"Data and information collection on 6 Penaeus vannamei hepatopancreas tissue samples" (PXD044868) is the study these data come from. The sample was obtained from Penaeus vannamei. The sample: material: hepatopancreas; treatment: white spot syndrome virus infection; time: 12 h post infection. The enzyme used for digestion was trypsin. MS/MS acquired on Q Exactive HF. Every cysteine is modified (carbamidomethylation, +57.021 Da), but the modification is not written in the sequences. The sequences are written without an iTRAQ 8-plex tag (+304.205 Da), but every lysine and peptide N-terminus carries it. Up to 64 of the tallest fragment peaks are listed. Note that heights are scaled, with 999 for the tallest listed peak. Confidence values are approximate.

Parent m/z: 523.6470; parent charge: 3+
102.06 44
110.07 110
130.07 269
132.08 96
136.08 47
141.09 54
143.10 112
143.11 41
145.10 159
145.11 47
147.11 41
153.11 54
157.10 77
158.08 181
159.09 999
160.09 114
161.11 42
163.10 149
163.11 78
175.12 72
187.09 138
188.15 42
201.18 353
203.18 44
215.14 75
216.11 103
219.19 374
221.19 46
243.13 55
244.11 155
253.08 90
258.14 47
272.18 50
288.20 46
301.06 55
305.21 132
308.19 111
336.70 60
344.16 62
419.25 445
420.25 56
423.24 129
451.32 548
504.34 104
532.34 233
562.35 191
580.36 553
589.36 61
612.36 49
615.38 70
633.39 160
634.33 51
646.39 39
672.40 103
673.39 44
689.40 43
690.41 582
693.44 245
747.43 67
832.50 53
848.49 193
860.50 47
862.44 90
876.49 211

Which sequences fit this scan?
NLTGWLEK
Estimated confidence: secure

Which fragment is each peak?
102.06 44 immonium E
110.07 110 ?
130.07 269 ?
132.08 96 ?
136.08 47 ?
141.09 54 ?
143.10 112 ?
143.11 41 ?
145.10 159 ?
145.11 47 ?
147.11 41 ?
153.11 54 ?
157.10 77 ?
158.08 181 ?
159.09 999 immonium W
160.09 114 ?
161.11 42 ?
163.10 149 ?
163.11 78 ?
175.12 72 ?
187.09 138 ?
188.15 42 ?
201.18 353 ?
203.18 44 ?
215.14 75 internal LT
216.11 103 internal GW-CO
219.19 374 ?
221.19 46 ?
243.13 55 internal LE
244.11 155 internal GW
253.08 90 ?
258.14 47 ?
272.18 50 ?
288.20 46 ?
301.06 55 ?
305.21 132 ?
308.19 111 ?
336.70 60 ?
344.16 62 ?
419.25 445 b_1
420.25 56 ?
423.24 129 ?
451.32 548 y_1
504.34 104 a_2
532.34 233 b_2
562.35 191 y_2-H2O
580.36 553 y_2
589.36 61 ?
612.36 49 ?
615.38 70 b_3-H2O
633.39 160 b_3
634.33 51 ?
646.39 39 ?
672.40 103 b_4-H2O
673.39 44 ?
689.40 43 ?
690.41 582 b_4
693.44 245 y_3
747.43 67 ?
832.50 53 ?
848.49 193 a_5
860.50 47 ?
862.44 90 ?
876.49 211 b_5

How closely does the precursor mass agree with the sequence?
Taking 523.6467 as the calculated m/z, the error equals +0.5 ppm.

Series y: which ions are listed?
y1, y2 and y3.